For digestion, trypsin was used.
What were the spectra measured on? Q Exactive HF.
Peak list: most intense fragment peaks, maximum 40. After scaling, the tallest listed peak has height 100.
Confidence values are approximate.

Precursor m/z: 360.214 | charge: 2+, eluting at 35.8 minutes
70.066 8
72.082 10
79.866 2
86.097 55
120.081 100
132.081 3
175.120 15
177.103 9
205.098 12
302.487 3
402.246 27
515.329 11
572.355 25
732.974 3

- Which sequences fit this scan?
  FGLGAVR, probability 0.99

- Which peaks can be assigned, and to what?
  175.12 is y1; 402.25 is y4; 515.33 is y5; 572.36 is y6; 205.10 is b2; 177.10 is a2; 72.08 is immonium V; 86.10 is immonium L/I; 120.08 is immonium F